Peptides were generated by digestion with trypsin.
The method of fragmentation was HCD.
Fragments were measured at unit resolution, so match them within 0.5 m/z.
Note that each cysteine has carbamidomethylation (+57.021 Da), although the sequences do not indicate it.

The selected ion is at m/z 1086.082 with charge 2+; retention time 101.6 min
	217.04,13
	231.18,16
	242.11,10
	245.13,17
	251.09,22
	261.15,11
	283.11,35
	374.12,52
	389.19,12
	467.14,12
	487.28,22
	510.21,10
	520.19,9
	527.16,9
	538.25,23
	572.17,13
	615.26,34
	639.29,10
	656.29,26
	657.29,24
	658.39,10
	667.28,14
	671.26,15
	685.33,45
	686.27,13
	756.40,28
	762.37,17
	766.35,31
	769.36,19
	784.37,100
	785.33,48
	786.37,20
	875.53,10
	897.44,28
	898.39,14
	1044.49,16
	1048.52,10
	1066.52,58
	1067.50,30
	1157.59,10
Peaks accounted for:
231.18,y2+
251.09,b2+
467.14,b4+
538.25,b5+
685.33,b6+
784.37,b7+
1066.52,b10+
520.19,b5-H2O+
667.28,b6-H2O+
766.35,b7-H2O+
1048.52,b10-H2O+
510.21,a5+
756.40,a7+
686.27,b6+ 13C
785.33,b7+ 13C
1067.50,b10+ 13C
Call: LHTDAFVPGQPFELQFLVL
Posterior probability: 90%
Alternative assignments: none found
Formula: C105H155N23O27 | Calculated monoisotopic mass: 2170.1463 Da | Neutral mass: 2170.149 Da | Cleavage: one end was not made by the enzyme | Order not shown by the fragments: L1-H2, T3-D4, P8-Q10, P11-L17, V18-L19